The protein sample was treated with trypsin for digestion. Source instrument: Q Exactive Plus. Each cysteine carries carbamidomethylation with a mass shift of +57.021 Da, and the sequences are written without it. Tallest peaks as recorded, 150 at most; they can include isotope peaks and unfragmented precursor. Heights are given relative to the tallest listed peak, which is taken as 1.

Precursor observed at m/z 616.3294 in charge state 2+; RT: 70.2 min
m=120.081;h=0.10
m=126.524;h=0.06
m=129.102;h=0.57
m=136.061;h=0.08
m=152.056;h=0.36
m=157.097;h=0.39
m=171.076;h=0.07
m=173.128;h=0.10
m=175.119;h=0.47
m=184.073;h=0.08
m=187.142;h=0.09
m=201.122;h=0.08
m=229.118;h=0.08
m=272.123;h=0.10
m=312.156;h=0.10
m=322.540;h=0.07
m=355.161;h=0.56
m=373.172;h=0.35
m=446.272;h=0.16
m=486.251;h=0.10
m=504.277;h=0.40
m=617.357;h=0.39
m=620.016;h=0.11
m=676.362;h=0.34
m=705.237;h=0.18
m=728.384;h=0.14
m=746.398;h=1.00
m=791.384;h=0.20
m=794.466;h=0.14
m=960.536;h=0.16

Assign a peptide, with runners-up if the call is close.
#1 (carb)-IDTIEIITDR [0.90]

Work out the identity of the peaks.
y1 at 175.119, y4 at 504.277, y6 at 746.398, y8 at 960.536, b1 at 157.097, b2 at 272.123, b3 at 373.172, b4 at 486.251, b6 at 728.384, b3-H2O at 355.161, a1 at 129.102

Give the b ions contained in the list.
b1, b2, b3, b4 and b6.

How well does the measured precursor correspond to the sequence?
The calculated m/z is 616.3301, so the error is -1.1 ppm.